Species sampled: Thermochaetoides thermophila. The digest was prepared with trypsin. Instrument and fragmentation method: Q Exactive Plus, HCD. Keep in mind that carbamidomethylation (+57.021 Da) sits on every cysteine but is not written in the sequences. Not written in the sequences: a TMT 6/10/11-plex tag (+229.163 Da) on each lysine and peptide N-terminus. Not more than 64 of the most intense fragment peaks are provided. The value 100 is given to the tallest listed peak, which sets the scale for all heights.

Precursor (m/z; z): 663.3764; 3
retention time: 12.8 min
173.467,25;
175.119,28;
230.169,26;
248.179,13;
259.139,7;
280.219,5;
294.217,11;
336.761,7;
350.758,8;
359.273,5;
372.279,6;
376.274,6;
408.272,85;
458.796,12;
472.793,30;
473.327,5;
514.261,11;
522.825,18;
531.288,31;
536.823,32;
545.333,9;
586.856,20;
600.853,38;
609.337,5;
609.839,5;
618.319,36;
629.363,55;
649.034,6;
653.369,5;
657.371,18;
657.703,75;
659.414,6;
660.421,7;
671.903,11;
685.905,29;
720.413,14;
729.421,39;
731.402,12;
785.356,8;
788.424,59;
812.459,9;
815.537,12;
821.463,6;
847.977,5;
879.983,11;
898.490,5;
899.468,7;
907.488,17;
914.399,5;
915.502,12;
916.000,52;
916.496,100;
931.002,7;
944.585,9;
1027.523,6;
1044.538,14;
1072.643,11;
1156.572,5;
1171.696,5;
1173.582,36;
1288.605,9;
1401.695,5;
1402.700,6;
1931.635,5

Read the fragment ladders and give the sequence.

For precursor m/z 663.3764 and charge 3+: neutral mass 1987.107 Da.

From a start of water plus a proton (19.018), the y ions read from the C-terminal end:
y1 175.119: +156.101 = R
y? 531.288: +356.169 = a stretch that the mass alone does not identify
y? 618.319: +87.031 = S
y? 731.402: +113.083 = L/I
y? 788.424: +57.022 = G
y? 1044.538: +256.114 = perhaps Q + Q
y? 1173.582: +129.044 = E
y? 1288.605: +115.023 = D
y? 1401.695: +113.090 = L/I
Subtract the last y ion from the whole peptide (MH+): 586.42 = K(+229.16) with the terminal +229.16

b series | from N-terminus | start H+ (1.007):
b? 815.537: +814.530 = a stretch that the mass alone does not identify
b? 944.585: +129.048 = E
b? 1072.643: +128.058 = Q

The complement of y 788.424 lies 128.05 from b 1072.643: Q

Putting the steps together: KLDEQQGLS(356.169 Da)R. This is not a full sequence. Each L may be isoleucine.

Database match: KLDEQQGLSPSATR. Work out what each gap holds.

356.169: PSAT, 356.170 by calculation
Whole peptide: calculated 1987.110 Da, measured 1987.107.

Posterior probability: 0.99
What each peak is: [(408.272, "b3 2+"), (657.703, "precursor-NH3 3+"), (788.424, "y8"), (629.363, "b7 2+"), (729.421, "b9 2+"), (600.853, "b6 2+"), (1173.582, "y11"), (618.319, "y6"), (536.823, "b5 2+"), (531.288, "y5"), (472.793, "b4 2+"), (685.905, "b8 2+"), (175.119, "y1"), (230.169, "cleaved tag"), (657.371, "precursor-H2O 3+"), (1044.538, "y10"), (720.413, "b9-H2O 2+"), (731.402, "y7"), (815.537, "b3"), (294.217, "b1 2+"), (514.261, "y5-NH3"), (1072.643, "b5"), (1288.605, "y12"), (944.585, "b4"), (812.459, "b11-H2O 2+"), (350.758, "b2 2+"), (259.139, "y2-NH3"), (1402.700, "y13 isotope"), (1027.523, "y10-NH3"), (821.463, "b11 2+"), (1401.695, "y13"), (847.977, "b12-H2O 2+")]